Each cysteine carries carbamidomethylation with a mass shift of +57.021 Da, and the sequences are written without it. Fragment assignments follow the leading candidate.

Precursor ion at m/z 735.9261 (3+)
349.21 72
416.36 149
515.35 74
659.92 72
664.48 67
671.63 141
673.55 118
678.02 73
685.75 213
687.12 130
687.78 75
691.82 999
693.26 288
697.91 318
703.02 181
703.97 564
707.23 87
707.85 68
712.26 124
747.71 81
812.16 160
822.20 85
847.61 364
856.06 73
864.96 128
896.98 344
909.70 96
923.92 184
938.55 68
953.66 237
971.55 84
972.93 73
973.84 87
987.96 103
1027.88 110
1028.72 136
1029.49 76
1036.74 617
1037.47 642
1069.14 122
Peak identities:
- y3 +SKD, 349.21
- y11++, 697.91
- b7, 812.16
- b11++, 673.55
- b14++ +S(+79.97)ES, 864.96
- b16++ +ES, 972.93
- b17++ +K, 1036.74
- y16-H2O++, 971.55
- b11-H2O++, 664.48
- b12-H3PO4++, 707.85
- b12-H2O++, 747.71
- b14-H2O++, 856.06
- b16-H3PO4++, 923.92
- b17-H3PO4++, 987.96
- b17-H2O++, 1027.88
Top candidate: MDDFSSEEQFES(+79.97)ESESKD
Match probability: 65%
Close rivals: MDDFSSEEQFESES(+79.97)ESKD 20%
Too few site-determining ions to place the modification firmly.
Taxon: Mus musculus
Measured neutral mass: 2204.756 Da

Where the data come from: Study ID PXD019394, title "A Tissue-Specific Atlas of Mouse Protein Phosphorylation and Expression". This sample is of Mus musculus origin. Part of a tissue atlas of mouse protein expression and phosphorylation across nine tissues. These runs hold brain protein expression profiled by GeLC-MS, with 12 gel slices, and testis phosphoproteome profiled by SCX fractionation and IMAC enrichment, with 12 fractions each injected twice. The sample: run type: fraction series; material: testis; extract: phosphopeptides, SCX-IMAC enrichment; fraction: 5. Digestion of the proteins employed trypsin. The peptide ions were fragmented by CID; the mass spectrometer was LTQ Orbitrap. Fragment tolerance: 0.5 m/z.